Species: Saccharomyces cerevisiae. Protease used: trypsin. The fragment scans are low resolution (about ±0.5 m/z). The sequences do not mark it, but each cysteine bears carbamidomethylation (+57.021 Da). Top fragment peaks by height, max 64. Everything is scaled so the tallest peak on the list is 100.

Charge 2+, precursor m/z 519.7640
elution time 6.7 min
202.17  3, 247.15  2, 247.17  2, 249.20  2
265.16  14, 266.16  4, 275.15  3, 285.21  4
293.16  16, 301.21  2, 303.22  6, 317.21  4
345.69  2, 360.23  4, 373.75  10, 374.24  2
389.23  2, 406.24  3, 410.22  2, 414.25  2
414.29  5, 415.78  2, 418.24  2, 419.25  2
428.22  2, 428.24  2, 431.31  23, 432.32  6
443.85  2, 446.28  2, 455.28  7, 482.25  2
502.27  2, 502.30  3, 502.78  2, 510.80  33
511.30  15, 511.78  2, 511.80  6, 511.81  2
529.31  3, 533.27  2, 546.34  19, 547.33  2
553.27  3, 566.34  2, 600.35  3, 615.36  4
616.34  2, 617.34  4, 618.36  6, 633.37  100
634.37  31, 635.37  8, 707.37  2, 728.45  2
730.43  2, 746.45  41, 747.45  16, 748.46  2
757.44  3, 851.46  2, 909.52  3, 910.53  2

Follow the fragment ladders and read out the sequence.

The neutral mass is 1037.513 Da for the 2+ precursor at m/z 519.7640.

For the y series, read from the C-terminus and start from water plus a proton (19.018):
y2 303.22: +284.20 = possibly F + H, or H + M(+15.99), or K/Q + R (order not shown)
y3 431.31: +128.09 = K/Q
y4 546.34: +115.03 = D
y5 633.37: +87.03 = S
y6 746.45: +113.08 = L/I
y7 909.52: +163.07 = Y
Going from the last y ion to the whole peptide (MH+): 129.00 = E

b ladder, starting at 1.007 for a proton, read from the N-terminus:
b2 293.16: +292.15 = possibly E + Y (order not shown)
b3 406.24: +113.08 = L/I

Reading, N- to C-terminus: EYLSD(K/Q)[284.20 Da] (unresolved stretches are given as masses). Leu and Ile weigh the same, so both are written L.

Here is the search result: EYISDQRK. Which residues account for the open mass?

Gap 284.20 -> RK (284.196)
Whole peptide: calculated 1037.514 Da, measured 1037.513.

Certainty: 0.99
Fragment assignments:
633.37: y5
746.45: y6
510.80: prec-H2O^2+
634.37: y5 isotope
431.31: y3
546.34: y4
747.45: y6 isotope
293.16: b2
265.16: a2
373.75: y6^2+
455.28: y7^2+
432.32: y3 isotope
303.22: y2
414.29: y3-NH3
615.36: y5-H2O
285.21: y2-H2O
317.21: y5^2+
275.15: b2-H2O
909.52: y7
406.24: b3
529.31: y4-NH3
547.33: y4 isotope
910.53: y7 isotope